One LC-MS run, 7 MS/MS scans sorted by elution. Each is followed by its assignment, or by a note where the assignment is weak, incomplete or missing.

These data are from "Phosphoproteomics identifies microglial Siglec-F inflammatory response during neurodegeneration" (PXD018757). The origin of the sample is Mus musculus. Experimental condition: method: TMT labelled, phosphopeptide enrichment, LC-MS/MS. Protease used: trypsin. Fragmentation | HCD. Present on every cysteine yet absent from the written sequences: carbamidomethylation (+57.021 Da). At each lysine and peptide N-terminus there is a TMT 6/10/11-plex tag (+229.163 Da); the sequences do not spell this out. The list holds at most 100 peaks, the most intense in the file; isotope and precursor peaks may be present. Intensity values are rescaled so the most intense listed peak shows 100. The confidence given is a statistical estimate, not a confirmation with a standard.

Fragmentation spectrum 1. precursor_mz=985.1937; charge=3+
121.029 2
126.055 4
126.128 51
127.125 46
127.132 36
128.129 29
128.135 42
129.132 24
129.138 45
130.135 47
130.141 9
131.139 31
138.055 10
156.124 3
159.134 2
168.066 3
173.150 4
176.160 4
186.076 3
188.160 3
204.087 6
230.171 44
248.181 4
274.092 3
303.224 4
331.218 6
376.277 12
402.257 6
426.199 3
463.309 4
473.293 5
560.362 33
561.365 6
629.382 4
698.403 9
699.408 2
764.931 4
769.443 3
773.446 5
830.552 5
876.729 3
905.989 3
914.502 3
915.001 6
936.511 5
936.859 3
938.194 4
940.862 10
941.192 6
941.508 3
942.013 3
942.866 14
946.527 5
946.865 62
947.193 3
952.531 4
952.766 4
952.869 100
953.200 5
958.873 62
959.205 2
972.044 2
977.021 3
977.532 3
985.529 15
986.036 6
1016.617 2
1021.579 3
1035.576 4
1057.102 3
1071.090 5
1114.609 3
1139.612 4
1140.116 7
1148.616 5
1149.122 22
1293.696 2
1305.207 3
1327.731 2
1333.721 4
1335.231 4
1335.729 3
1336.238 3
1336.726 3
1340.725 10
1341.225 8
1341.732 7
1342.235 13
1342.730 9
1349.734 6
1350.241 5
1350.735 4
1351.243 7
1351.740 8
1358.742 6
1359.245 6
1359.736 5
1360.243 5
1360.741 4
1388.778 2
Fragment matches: 376.277 [y1]; 463.309 [y2]; 560.362 [y3]; 331.218 [b1]; 402.257 [b2]; 473.293 [b3]; 830.552 [b4]; 1016.617 [b6]; 1388.778 [b10]; 914.502 [b14²⁺]; 629.382 [y4-H3PO4]; 905.989 [b14-NH3²⁺]; 941.508 [b15-NH3²⁺]; 977.021 [b16-NH3²⁺]; 1148.616 [b20-H3PO4²⁺]; 303.224 [a1]; 952.531 [precursor-H3PO4³⁺]; 230.171 [cleaved tag]; 126.128 [reporter ion]; 127.125 [reporter ion]; 127.132 [reporter ion]; 128.129 [reporter ion]; 128.135 [reporter ion]; 129.132 [reporter ion]; 129.138 [reporter ion]; 130.135 [reporter ion]; 130.141 [reporter ion]; 131.139 [reporter ion]; 561.365 [y3+i]; 915.001 [b14²⁺+i]; 942.013 [b15-NH3²⁺+i]
Possible identities:
  TAAKGEATAERPGEAAVASS[Phospho]PSK	highly likely
Calculated mass: 2952.5526 Da
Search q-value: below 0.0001

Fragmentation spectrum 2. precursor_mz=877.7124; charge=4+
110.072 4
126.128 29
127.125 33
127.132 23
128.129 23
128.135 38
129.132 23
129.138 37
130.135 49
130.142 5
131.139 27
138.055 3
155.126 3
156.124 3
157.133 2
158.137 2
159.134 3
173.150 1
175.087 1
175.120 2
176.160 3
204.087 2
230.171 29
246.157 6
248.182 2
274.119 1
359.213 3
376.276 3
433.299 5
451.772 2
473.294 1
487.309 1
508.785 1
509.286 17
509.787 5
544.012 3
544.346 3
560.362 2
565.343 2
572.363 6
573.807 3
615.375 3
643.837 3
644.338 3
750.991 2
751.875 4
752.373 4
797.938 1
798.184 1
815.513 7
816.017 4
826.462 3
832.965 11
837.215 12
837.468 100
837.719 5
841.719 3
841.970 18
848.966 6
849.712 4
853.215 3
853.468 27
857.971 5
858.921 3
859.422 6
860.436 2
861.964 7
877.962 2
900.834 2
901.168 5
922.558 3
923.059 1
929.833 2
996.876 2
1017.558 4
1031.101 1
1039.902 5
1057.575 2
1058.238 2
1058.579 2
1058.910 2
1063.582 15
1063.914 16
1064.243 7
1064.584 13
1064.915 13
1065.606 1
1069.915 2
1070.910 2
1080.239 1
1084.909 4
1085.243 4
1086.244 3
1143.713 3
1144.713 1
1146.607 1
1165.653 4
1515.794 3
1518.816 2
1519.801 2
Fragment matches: 376.276 [y1]; 565.343 [y8³⁺]; 359.213 [b1]; 451.772 [b4²⁺]; 1017.558 [b5]; 509.286 [b5²⁺]; 1146.607 [b6]; 573.807 [b6²⁺]; 560.362 [y3-CH4SO]; 1143.713 [y6-CH4SO]; 643.837 [b8-H3PO4²⁺]; 751.875 [b10-H3PO4²⁺]; 858.921 [b12-H3PO4²⁺]; 853.215 [precursor-H3PO4⁴⁺]; 230.171 [cleaved tag]; 126.128 [reporter ion]; 127.125 [reporter ion]; 127.132 [reporter ion]; 128.129 [reporter ion]; 128.135 [reporter ion]; 129.132 [reporter ion]; 129.138 [reporter ion]; 130.135 [reporter ion]; 130.142 [reporter ion]; 131.139 [reporter ion]; 509.787 [b5²⁺+i]; 644.338 [b8-H3PO4²⁺+i]; 752.373 [b10-H3PO4²⁺+i]; 1144.713 [y6-CH4SO+i]
Possible identities:
  EGKEDEAS[Phospho]TDVDEKPKETM[Oxidation]K	more likely than not
  EGKEDEAST[Phospho]DVDEKPKETM[Oxidation]K	less likely

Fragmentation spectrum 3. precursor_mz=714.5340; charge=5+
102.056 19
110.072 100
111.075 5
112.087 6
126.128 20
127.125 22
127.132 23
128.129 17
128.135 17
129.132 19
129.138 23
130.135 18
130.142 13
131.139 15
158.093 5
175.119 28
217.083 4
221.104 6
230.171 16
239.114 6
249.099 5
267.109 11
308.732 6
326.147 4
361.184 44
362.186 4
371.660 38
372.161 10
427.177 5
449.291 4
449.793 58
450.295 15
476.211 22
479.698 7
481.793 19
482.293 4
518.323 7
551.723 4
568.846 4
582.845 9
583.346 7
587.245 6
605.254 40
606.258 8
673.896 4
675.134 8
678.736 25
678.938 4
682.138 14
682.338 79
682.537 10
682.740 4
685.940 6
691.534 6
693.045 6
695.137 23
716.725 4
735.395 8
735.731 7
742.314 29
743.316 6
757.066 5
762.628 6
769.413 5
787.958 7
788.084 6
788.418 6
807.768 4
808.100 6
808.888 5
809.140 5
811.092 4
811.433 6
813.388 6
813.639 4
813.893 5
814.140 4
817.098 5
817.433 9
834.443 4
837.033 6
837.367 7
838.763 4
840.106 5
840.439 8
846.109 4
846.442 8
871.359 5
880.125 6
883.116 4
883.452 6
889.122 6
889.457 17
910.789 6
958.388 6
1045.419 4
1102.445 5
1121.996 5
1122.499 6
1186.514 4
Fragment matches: 175.119 [y1]; 361.184 [y3]; 476.211 [y4]; 605.254 [y5]; 742.314 [y6]; 371.660 [y6²⁺]; 871.359 [y7]; 958.388 [y8]; 479.698 [y8²⁺]; 1045.419 [y9]; 1102.445 [y10]; 551.723 [y10²⁺]; 481.793 [b4²⁺]; 158.093 [y1-NH3]; 587.245 [y5-H2O]; 427.177 [y7-H2O²⁺]; 1121.996 [y21-H3PO4²⁺]; 1186.514 [y22-H3PO4²⁺]; 217.083 [int. SE]; 239.114 [int. HE-CO]; 249.099 [int. HE-H2O]; 267.109 [int. HE]; 102.056 [imm(E)]; 110.072 [imm(H)]; 112.087 [imm(R-NH3)]; 230.171 [cleaved tag]; 126.128 [reporter ion]; 127.125 [reporter ion]; 127.132 [reporter ion]; 128.129 [reporter ion]; 128.135 [reporter ion]; 129.132 [reporter ion]; 129.138 [reporter ion]; 130.135 [reporter ion]; 130.142 [reporter ion]; 131.139 [reporter ion]; 111.075 [imm(H)+i]; 362.186 [y3+i]; 372.161 [y6²⁺+i]; 482.293 [b4²⁺+i]; 606.258 [y5+i]; 743.316 [y6+i]; 1122.499 [y21-H3PO4²⁺+i]
Possible identities:
  M[Oxidation]KLDHELSLDRES[Phospho]EAGTGSSEHEDGER	less likely
  M[Oxidation]KLDHELS[Phospho]LDRESEAGTGSSEHEDGER	less likely
  M[Oxidation]KLDHELSLDRESEAGT[Phospho]GSSEHEDGER	less likely

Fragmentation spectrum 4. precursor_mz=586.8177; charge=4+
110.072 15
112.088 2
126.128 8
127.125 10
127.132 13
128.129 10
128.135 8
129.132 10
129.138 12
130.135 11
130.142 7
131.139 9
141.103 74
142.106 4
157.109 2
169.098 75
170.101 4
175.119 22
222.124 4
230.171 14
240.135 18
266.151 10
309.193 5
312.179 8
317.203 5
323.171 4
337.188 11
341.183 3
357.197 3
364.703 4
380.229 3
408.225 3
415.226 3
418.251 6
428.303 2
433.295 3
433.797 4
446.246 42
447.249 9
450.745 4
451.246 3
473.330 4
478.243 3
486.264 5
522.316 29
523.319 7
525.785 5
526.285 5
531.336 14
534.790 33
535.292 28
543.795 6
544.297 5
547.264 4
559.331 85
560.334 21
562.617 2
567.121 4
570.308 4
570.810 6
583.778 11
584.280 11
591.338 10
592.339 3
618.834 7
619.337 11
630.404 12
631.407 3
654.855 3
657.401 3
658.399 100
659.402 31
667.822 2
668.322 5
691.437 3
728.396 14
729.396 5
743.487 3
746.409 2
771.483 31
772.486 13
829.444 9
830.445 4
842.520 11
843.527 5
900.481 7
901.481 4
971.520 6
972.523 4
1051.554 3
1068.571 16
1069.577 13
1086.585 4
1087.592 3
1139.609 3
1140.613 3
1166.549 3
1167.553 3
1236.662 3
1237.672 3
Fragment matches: 175.119 [y1]; 312.179 [y2]; 522.316 [y4]; 1166.549 [y10]; 583.778 [y10²⁺]; 667.822 [y12²⁺]; 317.203 [b1]; 446.246 [b2]; 559.331 [b3]; 658.399 [b4]; 771.483 [b5]; 842.520 [b6]; 157.109 [y1-H2O]; 591.338 [y5-H3PO4]; 728.396 [y6-H3PO4]; 364.703 [y6-H3PO4²⁺]; 829.444 [y7-H3PO4]; 415.226 [y7-H3PO4²⁺]; 900.481 [y8-H3PO4]; 450.745 [y8-H3PO4²⁺]; 971.520 [y9-H3PO4]; 486.264 [y9-H3PO4²⁺]; 1068.571 [y10-H3PO4]; 534.790 [y10-H3PO4²⁺]; 1139.609 [y11-H3PO4]; 570.308 [y11-H3PO4²⁺]; 1236.662 [y12-H3PO4]; 618.834 [y12-H3PO4²⁺]; 418.251 [a2]; 531.336 [a3]; 630.404 [a4]; 743.487 [a5]; 141.103 [int. AP-CO]; 169.098 [int. AP]; 240.135 [int. APA]; 266.151 [int. PAP]; 337.188 [int. APAP]; 341.183 [int. PAAT]; 408.225 [int. PAPAA]; 478.243 [int. PAATH]; 110.072 [imm(H)]; 112.088 [imm(R-NH3)]; 230.171 [cleaved tag]; 126.128 [reporter ion]; 127.125 [reporter ion]; 127.132 [reporter ion]; 128.129 [reporter ion]; 128.135 [reporter ion]; 129.132 [reporter ion]; 129.138 [reporter ion]; 130.135 [reporter ion]; 130.142 [reporter ion]; 131.139 [reporter ion]; 142.106 [int. AP-CO+i]; 170.101 [int. AP+i]; 447.249 [b2+i]; 451.246 [y8-H3PO4²⁺+i]; 523.319 [y4+i]; 535.292 [y10-H3PO4²⁺+i]; 560.334 [b3+i]; 570.810 [y11-H3PO4²⁺+i]; 584.280 [y10²⁺+i]; 592.339 [y5-H3PO4+i]; 631.407 [a4+i]; 659.402 [b4+i]; 729.396 [y6-H3PO4+i]; 772.486 [b5+i]; 830.445 [y7-H3PO4+i]; 843.527 [b6+i]; 901.481 [y8-H3PO4+i]; 972.523 [y9-H3PO4+i]; 1069.577 [y10-H3PO4+i]; 1140.613 [y11-H3PO4+i]; 1167.553 [y10+i]; 1237.672 [y12-H3PO4+i]
Possible identities:
  SELVLAPAPAPAATHS[Phospho]PLHR	almost certain
Calculated mass: 2343.2303 Da

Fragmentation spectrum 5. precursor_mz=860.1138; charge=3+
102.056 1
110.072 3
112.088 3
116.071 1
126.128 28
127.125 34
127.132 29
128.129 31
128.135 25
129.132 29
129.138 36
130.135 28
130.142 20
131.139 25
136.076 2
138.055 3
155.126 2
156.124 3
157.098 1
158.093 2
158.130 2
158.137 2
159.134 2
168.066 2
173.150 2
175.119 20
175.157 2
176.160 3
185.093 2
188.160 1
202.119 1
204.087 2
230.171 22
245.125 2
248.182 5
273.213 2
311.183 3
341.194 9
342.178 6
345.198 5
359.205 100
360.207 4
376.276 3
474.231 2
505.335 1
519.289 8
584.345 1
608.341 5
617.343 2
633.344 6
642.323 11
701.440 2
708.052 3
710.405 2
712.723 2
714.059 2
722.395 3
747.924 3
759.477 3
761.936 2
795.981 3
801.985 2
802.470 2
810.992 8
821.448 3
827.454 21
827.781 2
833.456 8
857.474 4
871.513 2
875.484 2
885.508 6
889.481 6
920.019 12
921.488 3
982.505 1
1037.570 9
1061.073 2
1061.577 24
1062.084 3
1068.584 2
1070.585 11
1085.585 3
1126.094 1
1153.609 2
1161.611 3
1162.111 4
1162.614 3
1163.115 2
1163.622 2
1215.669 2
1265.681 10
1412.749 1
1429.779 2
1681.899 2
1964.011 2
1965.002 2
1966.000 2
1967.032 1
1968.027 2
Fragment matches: 175.119 [y1]; 359.205 [y3]; 474.231 [y4]; 642.323 [y6]; 345.198 [b1]; 759.477 [b3]; 1037.570 [b5]; 519.289 [b5²⁺]; 1265.681 [b7]; 633.344 [b7²⁺]; 1412.749 [b8]; 885.508 [b9²⁺]; 158.093 [y1-NH3]; 245.125 [y2-NH3]; 341.194 [y3-H2O]; 342.178 [y3-NH3]; 1215.669 [y9-H3PO4]; 608.341 [y9-H3PO4²⁺]; 722.395 [y11-H3PO4²⁺]; 920.019 [b10-H3PO4²⁺]; 1061.577 [b13-H3PO4²⁺]; 827.454 [precursor-H3PO4³⁺]; 157.098 [int. PS-CO]; 185.093 [int. PS]; 505.335 [int. FK]; 112.088 [imm(R-NH3)]; 136.076 [imm(Y)]; 230.171 [cleaved tag]; 126.128 [reporter ion]; 127.125 [reporter ion]; 127.132 [reporter ion]; 128.129 [reporter ion]; 128.135 [reporter ion]; 129.132 [reporter ion]; 129.138 [reporter ion]; 130.135 [reporter ion]; 130.142 [reporter ion]; 131.139 [reporter ion]; 360.207 [y3+i]; 827.781 [precursor-H3PO4³⁺+i]; 1062.084 [b13-H3PO4²⁺+i]
Possible identities:
  DGKYDLDFKS[Phospho]PADPSR	almost certain
Calculated mass: 2577.3085 Da

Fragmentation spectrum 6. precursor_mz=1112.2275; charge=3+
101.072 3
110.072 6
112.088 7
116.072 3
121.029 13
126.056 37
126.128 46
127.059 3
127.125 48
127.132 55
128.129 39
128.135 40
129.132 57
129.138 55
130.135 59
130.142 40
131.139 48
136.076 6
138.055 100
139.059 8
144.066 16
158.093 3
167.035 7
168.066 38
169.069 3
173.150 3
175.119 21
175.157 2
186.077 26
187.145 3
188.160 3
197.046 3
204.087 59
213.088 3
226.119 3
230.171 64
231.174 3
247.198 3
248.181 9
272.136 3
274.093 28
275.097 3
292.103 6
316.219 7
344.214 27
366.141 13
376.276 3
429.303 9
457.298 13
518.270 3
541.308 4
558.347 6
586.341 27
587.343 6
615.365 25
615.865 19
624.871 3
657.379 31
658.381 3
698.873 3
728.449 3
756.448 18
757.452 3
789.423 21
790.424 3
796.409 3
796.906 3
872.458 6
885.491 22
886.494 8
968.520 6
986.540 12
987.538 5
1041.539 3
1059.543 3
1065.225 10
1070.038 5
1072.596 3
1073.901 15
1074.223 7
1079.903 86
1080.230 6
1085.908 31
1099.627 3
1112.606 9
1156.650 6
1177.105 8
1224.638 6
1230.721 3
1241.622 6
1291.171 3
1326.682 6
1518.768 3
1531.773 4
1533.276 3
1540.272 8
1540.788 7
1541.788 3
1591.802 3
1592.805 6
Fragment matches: 175.119 [y1]; 518.270 [y4]; 789.423 [y7]; 344.214 [b1]; 457.298 [b2]; 586.341 [b3]; 657.379 [b4]; 756.448 [b5]; 885.491 [b6]; 986.540 [b7]; 1099.627 [b8]; 1156.650 [b9]; 158.093 [y1-NH3]; 272.136 [y2-NH3]; 872.458 [y8-H3PO4]; 615.365 [y9-H3PO4²⁺]; 1591.802 [y12-H3PO4]; 796.409 [y12-H3PO4²⁺]; 968.520 [b7-H2O]; 1224.638 [b19-H3PO4²⁺]; 316.219 [a1]; 429.303 [a2]; 558.347 [a3]; 728.449 [a5]; 101.072 [imm(Q)]; 112.088 [imm(R-NH3)]; 230.171 [cleaved tag]; 126.128 [reporter ion]; 127.125 [reporter ion]; 127.132 [reporter ion]; 128.129 [reporter ion]; 128.135 [reporter ion]; 129.132 [reporter ion]; 129.138 [reporter ion]; 130.135 [reporter ion]; 130.142 [reporter ion]; 131.139 [reporter ion]; 231.174 [cleaved tag+i]; 587.343 [b3+i]; 615.865 [y9-H3PO4²⁺+i]; 658.381 [b4+i]; 757.452 [b5+i]; 790.424 [y7+i]; 796.906 [y12-H3PO4²⁺+i]; 886.494 [b6+i]; 987.538 [b7+i]; 1592.805 [y12-H3PO4+i]
Possible identities:
  NLEAVETLGSTSTICSDKT[Phospho]GTLTQNR	highly likely
Calculated mass: 3333.6529 Da

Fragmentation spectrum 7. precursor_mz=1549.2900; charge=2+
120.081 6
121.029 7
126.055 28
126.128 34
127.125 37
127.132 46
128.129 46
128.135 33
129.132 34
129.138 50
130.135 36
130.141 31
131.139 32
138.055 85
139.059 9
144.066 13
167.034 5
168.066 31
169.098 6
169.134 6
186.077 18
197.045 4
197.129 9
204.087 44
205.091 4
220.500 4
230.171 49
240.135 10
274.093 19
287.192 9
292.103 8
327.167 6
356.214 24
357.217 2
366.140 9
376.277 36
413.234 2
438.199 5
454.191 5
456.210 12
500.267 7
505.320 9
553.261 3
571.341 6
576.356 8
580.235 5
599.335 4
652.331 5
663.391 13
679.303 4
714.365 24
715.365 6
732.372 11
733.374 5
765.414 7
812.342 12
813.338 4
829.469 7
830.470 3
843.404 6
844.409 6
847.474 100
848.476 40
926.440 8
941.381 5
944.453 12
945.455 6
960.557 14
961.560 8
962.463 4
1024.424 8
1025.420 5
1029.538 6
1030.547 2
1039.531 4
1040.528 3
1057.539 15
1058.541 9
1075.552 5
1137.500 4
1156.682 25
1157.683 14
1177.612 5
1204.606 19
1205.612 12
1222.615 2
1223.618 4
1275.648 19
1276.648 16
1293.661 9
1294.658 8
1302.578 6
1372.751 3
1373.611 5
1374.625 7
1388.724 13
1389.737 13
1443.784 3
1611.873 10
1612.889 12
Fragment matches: 376.277 [y1]; 505.320 [y2]; 576.356 [y3]; 663.391 [y4]; 847.474 [y6]; 960.557 [y7]; 1156.682 [y9]; 1372.751 [y11]; 1443.784 [y12]; 1611.873 [y14]; 287.192 [b1]; 454.191 [b2]; 812.342 [b6]; 941.381 [b7]; 1302.578 [b10]; 1373.611 [b11]; 829.469 [y6-H2O]; 356.214 [b2-H3PO4]; 413.234 [b3-H3PO4]; 500.267 [b4-H3PO4]; 580.235 [b4-H2O]; 599.335 [b5-H3PO4]; 679.303 [b5-H2O]; 714.365 [b6-H3PO4]; 843.404 [b7-H3PO4]; 944.453 [b8-H3PO4]; 1024.424 [b8-H2O]; 1057.539 [b9-H3PO4]; 1137.500 [b9-H2O]; 1204.606 [b10-H3PO4]; 1275.648 [b11-H3PO4]; 1388.724 [b12-H3PO4]; 169.098 [int. PA]; 169.134 [int. PV-CO]; 197.129 [int. PV]; 240.135 [int. PAA]; 327.167 [int. PAAS]; 456.210 [int. PAASE]; 553.261 [int. PAASEP]; 120.081 [imm(F)]; 230.171 [cleaved tag]; 126.128 [reporter ion]; 127.125 [reporter ion]; 127.132 [reporter ion]; 128.129 [reporter ion]; 128.135 [reporter ion]; 129.132 [reporter ion]; 129.138 [reporter ion]; 130.135 [reporter ion]; 130.141 [reporter ion]; 131.139 [reporter ion]; 357.217 [b2-H3PO4+i]; 715.365 [b6-H3PO4+i]; 813.338 [b6+i]; 830.470 [y6-H2O+i]; 844.409 [b7-H3PO4+i]; 848.476 [y6+i]; 945.455 [b8-H3PO4+i]; 961.560 [y7+i]; 1025.420 [b8-H2O+i]; 1058.541 [b9-H3PO4+i]; 1157.683 [y9+i]; 1205.612 [b10-H3PO4+i]; 1276.648 [b11-H3PO4+i]; 1374.625 [b11+i]; 1389.737 [b12-H3PO4+i]; 1612.889 [y14+i]
Possible identities:
  GS[Phospho]GSVDETLFALPAASEPVIPSSAEK	highly likely
  GSGS[Phospho]VDETLFALPAASEPVIPSSAEK	less likely
Calculated mass: 3096.5674 Da